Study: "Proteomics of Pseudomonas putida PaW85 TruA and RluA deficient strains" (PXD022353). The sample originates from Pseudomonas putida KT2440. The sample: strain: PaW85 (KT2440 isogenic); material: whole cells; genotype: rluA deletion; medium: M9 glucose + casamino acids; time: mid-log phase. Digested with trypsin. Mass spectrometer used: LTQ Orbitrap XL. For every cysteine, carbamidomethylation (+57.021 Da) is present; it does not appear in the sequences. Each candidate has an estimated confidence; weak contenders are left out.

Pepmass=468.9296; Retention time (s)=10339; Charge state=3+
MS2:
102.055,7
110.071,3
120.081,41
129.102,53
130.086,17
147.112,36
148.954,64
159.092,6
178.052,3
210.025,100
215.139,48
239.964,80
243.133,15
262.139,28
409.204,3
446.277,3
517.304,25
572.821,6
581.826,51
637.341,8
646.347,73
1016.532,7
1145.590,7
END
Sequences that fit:
#1 LEEIRLELFDK 35%
#2 IEELRLELFDK 30%
#3 IEEIRLELFDK 30%
Neutral mass: 1403.767 Da
Peak annotations, assuming the first: 646.347 = y10²⁺, 129.102 = y1-H2O, 581.826 = y9²⁺, 215.139 = a2, 120.081 = immonium F, 147.112 = y1, 262.139 = y2, 517.304 = y8²⁺, 130.086 = y1-NH3, 243.133 = b2, 637.341 = y10-H2O²⁺, 102.055 = immonium E, 572.821 = y9-H2O²⁺, 409.204 = y3